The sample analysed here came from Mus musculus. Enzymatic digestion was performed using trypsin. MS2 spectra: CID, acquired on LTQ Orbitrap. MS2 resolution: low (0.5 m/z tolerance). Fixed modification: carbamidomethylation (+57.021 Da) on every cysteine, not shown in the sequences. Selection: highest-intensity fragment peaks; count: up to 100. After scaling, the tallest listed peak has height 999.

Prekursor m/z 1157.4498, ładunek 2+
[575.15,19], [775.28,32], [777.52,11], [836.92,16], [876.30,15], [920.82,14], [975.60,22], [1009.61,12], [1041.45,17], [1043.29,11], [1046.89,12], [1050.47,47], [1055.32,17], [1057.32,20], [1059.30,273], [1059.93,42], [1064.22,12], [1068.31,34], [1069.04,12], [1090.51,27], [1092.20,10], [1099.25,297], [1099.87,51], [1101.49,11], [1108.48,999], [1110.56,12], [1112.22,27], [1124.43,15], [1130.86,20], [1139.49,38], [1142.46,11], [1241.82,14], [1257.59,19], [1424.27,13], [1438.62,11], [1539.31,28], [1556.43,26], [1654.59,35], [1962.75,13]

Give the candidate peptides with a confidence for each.
VVCDADDS(+79.97)DS(+79.97)DVVSDKSGKR (confident, 98%)

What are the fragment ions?
b7: 775.28
y9: 975.60
y19-H3PO4^2+: 1059.30
y10: 1090.51
y19-H2O^2+: 1099.25
parent-H3PO4^2+: 1108.48
y14-H3PO4: 1556.43
y14: 1654.59

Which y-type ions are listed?
y9, y10 and y14.

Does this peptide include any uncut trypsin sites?
Yes, 2; the enzyme did not cut after K16 and K19.

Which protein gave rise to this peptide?
Protein IWS1 homolog (Iws1, Q8C1D8), residues 359 to 378.